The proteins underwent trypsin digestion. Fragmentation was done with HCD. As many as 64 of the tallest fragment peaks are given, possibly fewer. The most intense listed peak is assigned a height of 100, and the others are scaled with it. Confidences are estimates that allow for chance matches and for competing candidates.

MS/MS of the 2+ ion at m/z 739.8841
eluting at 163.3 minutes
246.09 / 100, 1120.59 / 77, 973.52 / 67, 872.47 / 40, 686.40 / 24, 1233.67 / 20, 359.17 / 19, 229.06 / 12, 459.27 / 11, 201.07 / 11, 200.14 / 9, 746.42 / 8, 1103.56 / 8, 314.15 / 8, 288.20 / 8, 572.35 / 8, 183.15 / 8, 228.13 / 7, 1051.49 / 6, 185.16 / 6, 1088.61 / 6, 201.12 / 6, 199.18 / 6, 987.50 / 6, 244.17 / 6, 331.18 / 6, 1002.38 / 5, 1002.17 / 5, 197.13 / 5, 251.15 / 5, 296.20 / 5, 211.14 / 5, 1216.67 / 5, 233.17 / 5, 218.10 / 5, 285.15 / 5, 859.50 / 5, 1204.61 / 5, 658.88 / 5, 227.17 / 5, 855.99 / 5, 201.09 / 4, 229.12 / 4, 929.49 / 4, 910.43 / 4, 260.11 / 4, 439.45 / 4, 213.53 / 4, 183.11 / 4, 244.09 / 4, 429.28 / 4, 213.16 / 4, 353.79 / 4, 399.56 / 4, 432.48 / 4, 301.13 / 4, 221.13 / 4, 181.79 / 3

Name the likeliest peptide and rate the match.
MNIFTWNINGIR (confidence 99%)

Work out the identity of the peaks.
288.20 -> y2; 459.27 -> y4; 572.35 -> y5; 686.40 -> y6; 872.47 -> y7; 973.52 -> y8; 1120.59 -> y9; 1233.67 -> y10; 246.09 -> b2; 359.17 -> b3; 1103.56 -> y9-NH3; 229.06 -> b2-NH3; 218.10 -> a2; 331.18 -> a3; 200.14 -> int(NI-CO); 228.13 -> int(NI); 285.15 -> int(ING); 301.13 -> int(WN)

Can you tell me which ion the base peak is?
The ion b2 accounts for m/z 246.09: the first 2 residues (MN), charge 1+.